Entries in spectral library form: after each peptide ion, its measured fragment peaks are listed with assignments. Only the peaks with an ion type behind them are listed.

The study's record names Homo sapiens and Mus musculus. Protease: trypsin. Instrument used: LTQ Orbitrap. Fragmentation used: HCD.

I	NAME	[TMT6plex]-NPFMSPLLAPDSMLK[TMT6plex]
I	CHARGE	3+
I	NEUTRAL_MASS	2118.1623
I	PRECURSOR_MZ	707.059
mass=120.081, height=0.097 <Imm-F>
mass=183.149, height=0.203 <int. PL-CO>
mass=185.092, height=0.183 <int. SP>
mass=211.144, height=0.189 <int. PL>
mass=213.087, height=0.330 <int. PD>
mass=230.170, height=0.558 <tag ion>
mass=282.108, height=0.143 <int. PDS-H2O>
mass=298.176, height=0.054 <int. SPL>
mass=300.119, height=0.314 <int. PDS>
mass=316.218, height=0.052 <a1>
mass=324.228, height=0.069 <int. PLL>
mass=344.213, height=0.554 <b1>
mass=376.276, height=1.000 <y1>
mass=431.159, height=0.064 <int. PDSM>
mass=441.266, height=0.108 <b2>
mass=460.259, height=0.069 <y6++>
mass=489.360, height=0.829 <y2>
mass=560.339, height=0.134 <a3>
mass=588.334, height=0.568 <b3>
mass=620.400, height=0.213 <y3>
mass=691.380, height=0.108 <a4>
mass=719.375, height=0.555 <b4>
mass=778.412, height=0.110 <a5>
mass=788.396, height=0.748 <b5-H2O>
mass=806.407, height=0.934 <b5>
mass=822.459, height=0.336 <y5>
mass=901.501, height=0.048 <y6-H2O>
mass=919.512, height=0.844 <y6>
mass=988.547, height=0.187 <a7>
mass=990.549, height=0.163 <y7>
mass=1016.543, height=0.645 <b7>
mass=1129.627, height=0.124 <b8>
mass=1130.630, height=0.136 <b8 isotope>
mass=1200.664, height=0.064 <b9>
mass=1201.667, height=0.073 <b9 isotope>
Confidence: confident

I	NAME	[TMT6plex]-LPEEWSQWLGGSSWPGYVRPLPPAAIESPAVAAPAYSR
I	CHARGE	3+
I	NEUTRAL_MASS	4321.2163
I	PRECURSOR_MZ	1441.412
mass=136.075, height=0.036 <Imm-Y>
mass=141.102, height=0.037 <int. PA-CO>
mass=159.091, height=0.117 <Imm-W>
mass=169.097, height=0.110 <int. PA>
mass=175.118, height=0.100 <y1>
mass=199.107, height=0.041 <int. PE-CO>
mass=227.102, height=0.092 <int. PE>
mass=230.170, height=1.000 <tag ion>
mass=240.133, height=0.046 <int. PAA>
mass=315.259, height=0.423 <a1>
mass=318.144, height=0.054 <int. PGY>
mass=332.160, height=0.050 <int. PAY>
mass=337.186, height=0.041 <int. PPAA>
mass=343.254, height=0.467 <b1>
mass=356.144, height=0.188 <int. PEE>
mass=408.187, height=0.051 <y3-NH3>
mass=541.354, height=0.047 <a3>
mass=542.223, height=0.053 <int. PEEW>
mass=569.349, height=0.106 <b3>
mass=576.276, height=0.086 <y5-NH3>
mass=593.303, height=0.126 <y5>
mass=629.255, height=0.035 <int. PEEWS>
mass=664.340, height=0.057 <y6>
mass=670.396, height=0.072 <a4>
mass=698.391, height=0.201 <b4>
mass=735.377, height=0.062 <y7>
mass=757.314, height=0.036 <int. PEEWSQ>
mass=834.440, height=0.059 <y8>
mass=856.475, height=0.063 <a5>
mass=884.470, height=0.070 <b5>
mass=971.503, height=0.059 <b6>
mass=1002.535, height=0.110 <y10>
mass=1071.563, height=0.046 <y11-H2O>
mass=1081.557, height=0.145 <b7-H2O>
mass=1089.566, height=0.164 <y11>
mass=1099.560, height=0.125 <b7>
mass=1218.609, height=0.046 <y12>
mass=1225.660, height=0.074 <y24++>
mass=1226.161, height=0.124 <y24++ isotope>
mass=1257.642, height=0.039 <a8>
mass=1285.638, height=0.046 <b8>
mass=1462.752, height=0.069 <y29++>
mass=1463.254, height=0.162 <y29++ isotope>
mass=1570.816, height=0.034 <y16>
mass=1667.869, height=0.110 <y17>
mass=1668.869, height=0.123 <y17 isotope>
mass=1877.998, height=0.079 <y19>
Confidence: confident

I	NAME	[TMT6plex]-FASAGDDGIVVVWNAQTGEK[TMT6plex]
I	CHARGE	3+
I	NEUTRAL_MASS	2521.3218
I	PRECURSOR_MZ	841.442
mass=120.081, height=0.068 <Imm-F>
mass=159.091, height=0.181 <Imm-W>
mass=171.149, height=0.041 <int. VV-CO>
mass=199.144, height=0.041 <int. VV>
mass=230.170, height=0.370 <tag ion>
mass=288.082, height=0.028 <int. GDD>
mass=301.129, height=0.048 <int. WN>
mass=349.243, height=0.027 <a1>
mass=372.166, height=0.041 <int. WNA>
mass=376.275, height=0.345 <y1>
mass=377.238, height=0.072 <b1>
mass=448.275, height=0.090 <b2>
mass=505.318, height=0.075 <y2>
mass=535.307, height=0.108 <b3>
mass=544.328, height=0.039 <y3-H2O>
mass=562.339, height=0.272 <y3>
mass=606.344, height=0.113 <b4>
mass=663.386, height=0.216 <y4>
mass=773.437, height=0.033 <y5-H2O>
mass=774.417, height=0.074 <y5-NH3>
mass=778.391, height=0.138 <b6>
mass=791.444, height=0.090 <y5>
mass=862.482, height=0.128 <y6>
mass=893.419, height=0.209 <b7>
mass=950.440, height=1.000 <b8>
mass=959.502, height=0.039 <y7-NH3>
mass=976.523, height=0.138 <y7>
mass=1035.528, height=0.163 <a9>
mass=1063.524, height=0.434 <b9>
mass=1145.581, height=0.027 <y8-NH3>
mass=1162.595, height=0.286 <b10>
mass=1244.647, height=0.026 <y9-NH3>
mass=1261.662, height=0.101 <b11>
Confidence: confident

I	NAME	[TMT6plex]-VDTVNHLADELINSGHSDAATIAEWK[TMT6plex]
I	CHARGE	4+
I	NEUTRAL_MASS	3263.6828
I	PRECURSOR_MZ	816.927
mass=110.072, height=1.000 <Imm-H>
mass=159.092, height=0.083 <Imm-W>
mass=167.093, height=0.038 <int. GH-CO>
mass=187.072, height=0.046 <int. AD>
mass=195.088, height=0.030 <int. GH>
mass=223.156, height=0.031 <int. HL-CO>
mass=224.115, height=0.051 <int. NH-CO>
mass=225.099, height=0.029 <int. HS>
mass=230.171, height=0.283 <tag ion>
mass=245.077, height=0.049 <int. DE>
mass=251.151, height=0.039 <int. HL>
mass=252.110, height=0.034 <int. NH>
mass=282.120, height=0.030 <int. SGH>
mass=301.244, height=0.031 <a1>
mass=316.115, height=0.082 <int. ADE>
mass=329.239, height=0.052 <b1>
mass=340.126, height=0.037 <int. HSD>
mass=358.162, height=0.040 <int. DEL>
mass=376.277, height=0.434 <y1>
mass=396.164, height=0.027 <int. NSGH>
mass=426.252, height=0.027 <b2-H2O>
mass=429.199, height=0.064 <int. LADE>
mass=439.734, height=0.079 <b6-NH3++>
mass=444.267, height=0.192 <b2>
mass=448.247, height=0.566 <b6++>
mass=496.277, height=0.031 <b7-NH3++>
mass=504.789, height=0.159 <b7++>
mass=540.308, height=0.091 <b8++>
mass=545.316, height=0.189 <b3>
mass=562.357, height=0.443 <y2>
mass=589.309, height=0.038 <b9-NH3++>
mass=597.822, height=0.202 <b9++>
mass=616.389, height=0.051 <a4>
mass=644.384, height=0.226 <b4>
mass=653.831, height=0.034 <b10-NH3++>
mass=662.343, height=0.249 <b10++>
mass=673.390, height=0.046 <y3-H2O>
mass=691.400, height=0.220 <y3>
mass=716.360, height=0.036 <b18+++>
mass=716.694, height=0.060 <b18+++ isotope>
mass=718.885, height=0.101 <b11++>
mass=730.432, height=0.091 <a5>
mass=758.427, height=1.000 <b5>
mass=762.437, height=0.356 <y4>
mass=867.490, height=0.026 <a6>
mass=875.522, height=0.097 <y5>
mass=878.460, height=0.037 <b6-NH3>
mass=895.485, height=0.094 <b6>
mass=976.569, height=0.093 <y6>
mass=1047.606, height=0.054 <y7>
mass=1118.642, height=0.039 <y8>
mass=1233.669, height=0.029 <y9>
mass=1320.701, height=0.045 <y10>
Confidence: confident

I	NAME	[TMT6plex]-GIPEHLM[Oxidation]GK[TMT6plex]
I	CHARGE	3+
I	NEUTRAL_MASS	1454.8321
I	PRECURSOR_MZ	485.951
mass=110.071, height=0.842 <Imm-H>
mass=223.155, height=0.061 <int. HL-CO>
mass=227.102, height=0.022 <int. PE>
mass=230.170, height=0.313 <tag ion>
mass=249.098, height=0.018 <int. EH-H2O>
mass=251.150, height=0.047 <int. HL>
mass=267.108, height=0.032 <int. EH>
mass=287.191, height=0.128 <b1>
mass=364.161, height=0.041 <int. PEH>
mass=372.280, height=0.199 <a2>
mass=373.213, height=0.021 <b5-H2O++>
mass=376.275, height=0.122 <y1>
mass=382.218, height=0.320 <b5++>
mass=383.742, height=0.019 <y5-CH4SO++>
mass=400.275, height=0.614 <b2>
mass=415.741, height=0.020 <y5++>
mass=433.297, height=0.347 <y2>
mass=438.760, height=0.017 <b6++>
mass=497.328, height=0.041 <b3>
mass=516.334, height=0.627 <y3-CH4SO>
mass=562.321, height=0.019 <y3-H2O>
mass=580.332, height=0.091 <y3>
mass=598.376, height=0.254 <a4>
mass=626.370, height=1.000 <b4>
mass=629.418, height=0.239 <y4-CH4SO>
mass=693.416, height=0.032 <y4>
mass=735.434, height=0.055 <a5>
mass=763.429, height=0.068 <b5>
mass=766.475, height=0.019 <y5-CH4SO>
Confidence: confident